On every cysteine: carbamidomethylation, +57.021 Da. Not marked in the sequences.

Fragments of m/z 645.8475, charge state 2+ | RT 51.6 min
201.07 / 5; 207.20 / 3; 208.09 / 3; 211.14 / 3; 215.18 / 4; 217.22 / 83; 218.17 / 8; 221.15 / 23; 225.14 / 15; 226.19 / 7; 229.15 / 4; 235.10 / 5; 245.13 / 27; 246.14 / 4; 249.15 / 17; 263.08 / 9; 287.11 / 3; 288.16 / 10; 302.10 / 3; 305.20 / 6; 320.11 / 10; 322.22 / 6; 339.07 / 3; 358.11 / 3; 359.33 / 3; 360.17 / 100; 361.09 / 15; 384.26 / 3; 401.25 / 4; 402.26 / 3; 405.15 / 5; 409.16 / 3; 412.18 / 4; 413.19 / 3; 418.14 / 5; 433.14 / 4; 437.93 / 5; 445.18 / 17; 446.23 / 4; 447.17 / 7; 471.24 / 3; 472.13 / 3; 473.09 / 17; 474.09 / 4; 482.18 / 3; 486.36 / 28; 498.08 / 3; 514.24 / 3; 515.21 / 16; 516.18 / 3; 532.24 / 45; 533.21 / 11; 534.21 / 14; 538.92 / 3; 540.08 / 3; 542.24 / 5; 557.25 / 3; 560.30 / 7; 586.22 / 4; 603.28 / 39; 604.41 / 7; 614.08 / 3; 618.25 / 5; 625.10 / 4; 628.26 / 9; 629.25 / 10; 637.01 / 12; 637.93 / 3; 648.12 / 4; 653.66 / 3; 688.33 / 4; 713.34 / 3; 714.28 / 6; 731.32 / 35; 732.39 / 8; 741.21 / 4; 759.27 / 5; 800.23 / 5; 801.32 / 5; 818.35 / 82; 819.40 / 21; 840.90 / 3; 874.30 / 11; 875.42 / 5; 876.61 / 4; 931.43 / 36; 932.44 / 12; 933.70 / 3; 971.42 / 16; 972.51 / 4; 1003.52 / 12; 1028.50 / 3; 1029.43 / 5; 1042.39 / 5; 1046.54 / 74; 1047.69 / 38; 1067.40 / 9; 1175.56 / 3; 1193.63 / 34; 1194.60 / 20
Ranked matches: {"PFDLSQAPLFR": "99%"}
Matched intensity: 68%
Backbone bonds with an ion: 8 of 10
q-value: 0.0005
Neutral mass: 1289.680 Da
Order taken from the database: P8-L9, F10-R11
Explained peaks: {"360.17": "b3", "217.22": "a2", "818.35": "y7", "1046.54": "y9", "532.24": "y4", "603.28": "y5", "1047.69": "y9 13C", "931.43": "y8", "731.32": "y6", "1193.63": "y10", "245.13": "b2", "819.40": "y7 13C", "1194.60": "y10 13C", "445.18": "a4", "473.09": "b4", "515.21": "y4-17", "361.09": "b3 13C", "637.01": "parent-18^2+", "932.44": "y8 13C", "533.21": "y4 13C", "732.39": "y6 13C", "560.30": "b5", "604.41": "y5 13C", "714.28": "y6-17", "322.22": "y2", "801.32": "y7-17", "759.27": "b7", "542.24": "b5-18", "418.14": "y3-17", "1029.43": "y9-17", "586.22": "y5-17", "688.33": "b6", "741.21": "b7-18", "474.09": "b4 13C", "1028.50": "y9-18", "713.34": "y6-18", "514.24": "y4-18", "516.18": "y4-17 13C", "1175.56": "y10-18"}

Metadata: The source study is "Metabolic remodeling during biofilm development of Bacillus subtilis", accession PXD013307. The sample is from Bacillus subtilis subsp. subtilis NCIB 3610 = ATCC 6051 = DSM 10. Time-resolved study of metabolic remodeling during pellicle biofilm development in Bacillus subtilis, combining metabolomics, transcriptomics and proteomics. Biofilm cells were sampled at time points from 8 to 32 hours of growth; these runs are proteomic analyses of late biofilm time points. Experimental condition: strain: NCIB 3610; material: pellicle biofilm cells; time: 32 h. The protease used was trypsin. Frag. method: HCD. Fragment masses are of low resolution, good to about 0.5 m/z.